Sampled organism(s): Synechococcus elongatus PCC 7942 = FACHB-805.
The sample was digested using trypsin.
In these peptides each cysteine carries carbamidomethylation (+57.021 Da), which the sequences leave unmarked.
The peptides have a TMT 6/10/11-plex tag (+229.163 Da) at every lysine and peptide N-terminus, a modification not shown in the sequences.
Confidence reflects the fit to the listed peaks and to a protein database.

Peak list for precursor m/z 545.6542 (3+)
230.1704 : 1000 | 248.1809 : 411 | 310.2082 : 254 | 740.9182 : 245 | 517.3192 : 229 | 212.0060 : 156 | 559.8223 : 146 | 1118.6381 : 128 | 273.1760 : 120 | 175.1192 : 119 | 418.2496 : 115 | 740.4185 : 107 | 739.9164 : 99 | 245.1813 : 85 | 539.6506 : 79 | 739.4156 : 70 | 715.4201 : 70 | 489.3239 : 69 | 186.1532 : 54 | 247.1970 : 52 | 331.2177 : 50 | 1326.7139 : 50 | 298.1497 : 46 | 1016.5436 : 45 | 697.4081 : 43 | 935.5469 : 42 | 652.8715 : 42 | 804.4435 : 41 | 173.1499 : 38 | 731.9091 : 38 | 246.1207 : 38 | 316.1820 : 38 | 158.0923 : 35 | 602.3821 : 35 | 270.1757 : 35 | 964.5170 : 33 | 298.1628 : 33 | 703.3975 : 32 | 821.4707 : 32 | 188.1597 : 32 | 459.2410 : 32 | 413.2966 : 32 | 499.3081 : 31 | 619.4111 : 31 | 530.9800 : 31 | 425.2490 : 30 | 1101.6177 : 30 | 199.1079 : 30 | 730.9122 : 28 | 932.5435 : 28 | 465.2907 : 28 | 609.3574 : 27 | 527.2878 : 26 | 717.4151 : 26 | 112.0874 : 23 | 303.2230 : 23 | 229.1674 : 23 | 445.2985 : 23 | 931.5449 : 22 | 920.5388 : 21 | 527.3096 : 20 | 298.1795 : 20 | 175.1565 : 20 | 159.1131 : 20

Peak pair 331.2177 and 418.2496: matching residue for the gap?
The observed gap, 87.0319, agrees with the residue mass of serine (S), 87.0320.

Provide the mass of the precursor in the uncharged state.
Take the m/z, subtract 1.00728, multiply what remains by 3, and you get 1633.941 Da.

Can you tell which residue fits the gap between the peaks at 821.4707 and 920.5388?
The step is 99.0681; valine (V) has residue mass 99.0684 and matches it.

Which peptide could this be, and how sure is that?
TSVPTVSDSKR (0.99)

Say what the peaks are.
  112.0874 Imm-R-NH3
  158.0923 y1-NH3
  175.1192 y1
  230.1704 tag ion
  303.2230 a1
  310.2082 y3++
  331.2177 b1
  418.2496 b2
  489.3239 a3
  499.3081 b3-H2O
  517.3192 b3
  539.6506 precursor-H2O+++
  559.8223 y8++
  602.3821 y3-NH3
  609.3574 y9++
  619.4111 y3
  652.8715 y10++
  697.4081 b5-H2O
  715.4201 b5
  717.4151 y4-NH3
  804.4435 y5-NH3
  821.4707 y5
  920.5388 y6
  1016.5436 b8
  1101.6177 y8-NH3
  1118.6381 y8

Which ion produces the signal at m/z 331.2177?
m/z 331.2177 is identified as b1, representing the first residue (T), charge 1+.

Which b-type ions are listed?
b1, b2, b3, b5 and b8.

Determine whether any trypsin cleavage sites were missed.
Yes: after K10 (1 in all).